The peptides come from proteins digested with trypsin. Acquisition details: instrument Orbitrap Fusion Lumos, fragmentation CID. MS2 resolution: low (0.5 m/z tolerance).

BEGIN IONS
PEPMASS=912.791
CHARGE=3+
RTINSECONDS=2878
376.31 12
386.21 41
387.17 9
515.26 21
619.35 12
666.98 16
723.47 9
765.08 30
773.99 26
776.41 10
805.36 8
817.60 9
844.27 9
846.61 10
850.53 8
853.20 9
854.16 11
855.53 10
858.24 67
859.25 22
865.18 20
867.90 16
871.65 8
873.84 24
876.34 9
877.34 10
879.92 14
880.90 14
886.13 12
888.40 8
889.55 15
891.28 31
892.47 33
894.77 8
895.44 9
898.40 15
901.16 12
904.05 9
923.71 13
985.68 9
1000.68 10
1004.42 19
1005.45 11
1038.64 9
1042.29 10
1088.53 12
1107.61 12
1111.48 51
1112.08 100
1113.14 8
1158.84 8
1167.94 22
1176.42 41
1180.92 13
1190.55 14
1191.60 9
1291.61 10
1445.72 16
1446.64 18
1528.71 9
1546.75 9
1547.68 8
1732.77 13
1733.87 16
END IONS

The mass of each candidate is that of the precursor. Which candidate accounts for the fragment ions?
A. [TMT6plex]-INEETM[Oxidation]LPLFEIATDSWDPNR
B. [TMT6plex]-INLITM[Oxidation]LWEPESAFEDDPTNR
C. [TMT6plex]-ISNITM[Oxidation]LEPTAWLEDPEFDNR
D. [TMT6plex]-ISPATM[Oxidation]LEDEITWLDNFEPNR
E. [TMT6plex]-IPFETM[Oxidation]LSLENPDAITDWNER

[TMT6plex]-ISPATM[Oxidation]LEDEITWLDNFEPNR, labeled D. Matched fragment ions of the b and y series: 3 for A, 1 for B, 1 for C, 13 for D and 3 for E.

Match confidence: high
Annotation: 386.21 y3, 387.17 y3 M+1, 515.26 y4, 666.98 b10(2+), 723.47 b11(2+), 765.08 b12-H2O(2+), 773.99 b12(2+), 776.41 y6, 858.24 b13-H2O(2+), 889.55 y14(2+), 891.28 y7, 923.71 b14(2+), 1004.42 y8, 1005.45 y8 M+1, 1088.53 b8, 1111.48 b17(2+), 1176.42 b18(2+), 1190.55 y9, 1191.60 y9 M+1, 1291.61 y10, 1445.72 b11, 1546.75 b12, 1547.68 b12 M+1, 1732.77 b13, 1733.87 b13 M+1